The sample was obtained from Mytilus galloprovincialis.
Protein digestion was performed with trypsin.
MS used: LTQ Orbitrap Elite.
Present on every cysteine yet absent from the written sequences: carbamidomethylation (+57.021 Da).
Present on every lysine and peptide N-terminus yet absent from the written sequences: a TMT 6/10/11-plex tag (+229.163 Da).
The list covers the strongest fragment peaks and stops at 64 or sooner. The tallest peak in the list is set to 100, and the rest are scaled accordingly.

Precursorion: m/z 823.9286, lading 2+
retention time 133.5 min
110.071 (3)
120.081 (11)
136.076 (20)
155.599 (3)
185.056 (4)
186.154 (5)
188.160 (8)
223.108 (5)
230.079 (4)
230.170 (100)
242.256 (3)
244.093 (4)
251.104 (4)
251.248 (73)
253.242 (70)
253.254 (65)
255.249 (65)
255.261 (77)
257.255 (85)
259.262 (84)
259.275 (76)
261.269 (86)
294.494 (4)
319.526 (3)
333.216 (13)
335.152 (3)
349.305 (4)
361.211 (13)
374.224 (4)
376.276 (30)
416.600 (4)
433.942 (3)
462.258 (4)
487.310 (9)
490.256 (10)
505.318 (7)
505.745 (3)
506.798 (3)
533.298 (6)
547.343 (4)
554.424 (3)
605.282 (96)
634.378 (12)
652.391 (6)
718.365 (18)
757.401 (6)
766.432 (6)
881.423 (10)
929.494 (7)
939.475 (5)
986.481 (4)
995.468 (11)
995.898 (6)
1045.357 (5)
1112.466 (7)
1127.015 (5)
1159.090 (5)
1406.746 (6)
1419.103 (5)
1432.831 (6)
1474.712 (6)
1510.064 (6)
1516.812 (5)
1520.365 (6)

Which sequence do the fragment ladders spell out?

Precursor (2+) at m/z 823.9286: neutral mass 1645.843 Da.

y-ion series, C-terminus onward, starting at 19.018 (water plus a proton):
y1 376.276: +357.258 = K(+229.16)
y2 505.318: +129.042 = E
y3 652.391: +147.073 = F
y4 766.432: +114.041 = N
y5 929.494: +163.062 = Y
Subtracting the last y ion from MH+: 717.36 = a gap of unknown composition

Series: b; read from: N-terminus; start: a proton (1.007):
b1 361.211: +360.204 = M with the terminal +229.16
b2 490.256: +129.045 = E
b3 605.282: +115.026 = D
b4 718.365: +113.083 = L/I
b5 881.423: +163.058 = Y
b6 995.468: +114.045 = N
Delta mass, final b ion to full peptide (MH+ minus water): 633.37 = a gap of unknown composition

The peptide comes out as MEDIYNFEK, calculated mass 1645.843 Da. The steps do not tell L from I, so the letters chosen there are not shown by the ladders.

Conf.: near certain, 99%
Labelled peaks: 376.28 -> y1, 505.32 -> y2, 652.39 -> y3, 766.43 -> y4, 929.49 -> y5, 361.21 -> b1, 490.26 -> b2, 605.28 -> b3, 718.37 -> b4, 881.42 -> b5, 995.47 -> b6, 487.31 -> y2-H2O, 634.38 -> y3-H2O, 333.22 -> a1, 462.26 -> a2, 120.08 -> Imm-F, 136.08 -> Imm-Y, 230.17 -> cleaved tag